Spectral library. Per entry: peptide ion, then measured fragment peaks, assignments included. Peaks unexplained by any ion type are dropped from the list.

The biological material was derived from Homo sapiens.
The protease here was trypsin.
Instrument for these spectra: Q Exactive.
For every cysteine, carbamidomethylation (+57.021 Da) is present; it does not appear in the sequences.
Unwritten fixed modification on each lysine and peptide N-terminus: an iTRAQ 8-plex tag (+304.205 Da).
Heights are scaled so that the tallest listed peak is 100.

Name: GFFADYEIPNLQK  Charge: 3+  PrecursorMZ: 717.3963
102.055: 22 Imm-E
136.076: 62 Imm-Y
305.209: 25 intact tag
325.187: 21 int IPN
362.231: 25 b1
451.315: 100 y1
452.280: 14 y5²⁺
481.304: 10 a2
509.300: 24 b2
561.365: 8 y2-H2O
562.347: 23 y2-NH3
579.374: 15 y2
656.366: 23 b3
692.459: 16 y3
727.403: 13 b4
806.498: 9 y4
842.433: 66 b5
903.553: 33 y5
1005.495: 16 b6
1134.537: 34 b7
ID confidence: 0.99

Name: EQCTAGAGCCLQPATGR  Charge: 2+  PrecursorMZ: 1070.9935
112.086: 14 Imm-R-NH3
158.092: 14 y1-NH3
175.119: 56 y1
232.139: 20 y2
333.184: 15 y3
406.254: 13 a1
434.253: 77 b1
484.246: 16 y5-NH3
501.278: 100 y5
562.312: 38 b2
629.327: 16 y6
694.336: 19 a3
722.331: 14 b3
805.385: 7 b4-H2O
951.446: 14 b6
1022.471: 11 b7
1062.472: 7 y9
1119.490: 19 y10
1247.558: 30 y12
1318.573: 17 y13
1419.616: 16 y14
1579.656: 12 y15
1707.699: 20 y16
ID confidence: 0.99

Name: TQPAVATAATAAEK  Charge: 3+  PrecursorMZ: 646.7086
305.210: 31 intact tag
406.259: 13 b1
451.316: 69 y1
516.308: 17 b2-H2O
534.316: 100 b2
580.360: 31 y2
651.396: 41 y3
702.406: 82 b4
722.433: 23 y4
801.475: 33 b5
823.480: 16 y5
872.517: 24 b6
955.552: 19 b7-H2O
ID confidence: 0.99

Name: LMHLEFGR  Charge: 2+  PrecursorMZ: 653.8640
110.072: 100 Imm-H
112.087: 11 Imm-R-NH3
158.092: 17 y1-NH3
175.119: 40 y1
215.115: 9 y2-NH3
223.155: 11 int HL-CO
232.140: 9 y2
243.133: 7 int LE
251.150: 22 int HL
269.106: 19 int MH
362.182: 21 y3-NH3
379.209: 47 y3
382.190: 32 int MHL
390.298: 14 a1
418.293: 65 b1
464.764: 9 b5²⁺
508.251: 14 y4
511.232: 9 int MHLE
521.341: 8 a2
549.334: 33 b2
621.335: 22 y5
658.399: 10 a3
686.393: 15 b3
758.394: 35 y6
889.434: 47 y7
ID confidence: 0.99

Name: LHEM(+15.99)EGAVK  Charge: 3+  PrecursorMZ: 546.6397
102.056: 7 Imm-E
110.072: 100 Imm-H
278.180: 51 b2²⁺
305.209: 34 intact tag
342.701: 45 b3²⁺
390.297: 11 a1
416.219: 11 b4²⁺
418.293: 88 b1
451.315: 65 y1
509.250: 17 b6²⁺
527.358: 12 a2
550.381: 18 y2
555.354: 19 b2
621.420: 9 y3
678.440: 16 y4
684.399: 10 b3
ID confidence: 0.99